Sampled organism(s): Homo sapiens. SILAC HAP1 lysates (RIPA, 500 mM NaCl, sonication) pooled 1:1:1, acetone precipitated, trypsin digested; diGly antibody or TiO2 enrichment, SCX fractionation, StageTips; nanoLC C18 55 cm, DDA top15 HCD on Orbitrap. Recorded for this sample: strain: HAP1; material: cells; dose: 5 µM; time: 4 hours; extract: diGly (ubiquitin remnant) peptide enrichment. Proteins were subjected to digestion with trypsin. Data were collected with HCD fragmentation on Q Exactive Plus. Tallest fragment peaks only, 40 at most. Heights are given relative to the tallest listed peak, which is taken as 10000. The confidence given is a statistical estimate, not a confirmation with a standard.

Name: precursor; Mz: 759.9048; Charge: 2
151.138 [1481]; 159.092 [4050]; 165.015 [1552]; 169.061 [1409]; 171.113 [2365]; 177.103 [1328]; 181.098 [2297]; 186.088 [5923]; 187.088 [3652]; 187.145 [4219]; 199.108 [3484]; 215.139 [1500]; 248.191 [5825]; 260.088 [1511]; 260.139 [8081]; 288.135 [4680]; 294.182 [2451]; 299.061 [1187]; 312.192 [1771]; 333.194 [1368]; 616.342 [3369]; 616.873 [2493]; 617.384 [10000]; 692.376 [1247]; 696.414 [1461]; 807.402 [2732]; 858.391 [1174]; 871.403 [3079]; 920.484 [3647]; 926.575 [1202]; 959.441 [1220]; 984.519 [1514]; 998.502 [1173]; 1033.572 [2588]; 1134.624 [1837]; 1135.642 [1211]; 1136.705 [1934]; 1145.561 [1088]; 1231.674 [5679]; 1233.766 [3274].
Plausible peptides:
- TWPTILDTDDIPK[+4.0251] - 99%
PTMs: a SILAC label on K13
Chemical formula: C69H103[2H]4N15O23
Monoisotopic mass: 1517.7915 Da
Cleavages seen: 8 of 12
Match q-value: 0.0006
Species: Homo sapiens
Neutral mass: 1517.795 Da
Residues the ladder does not order: T1-W2, T8-I11
Assignments:
151.138: y1
248.191: y2
692.376: y6
807.402: y7
920.484: y8
1033.572: y9
1134.624: y10
1231.674: y11
616.342: y11²⁺
288.135: b2
260.139: a2
171.113: PT-CO internal
181.098: PT-H2O internal
187.145: TI-CO internal
199.108: PT internal
215.139: TI internal
294.182: PTI-H2O internal
312.192: PTI internal
159.092: imm(W)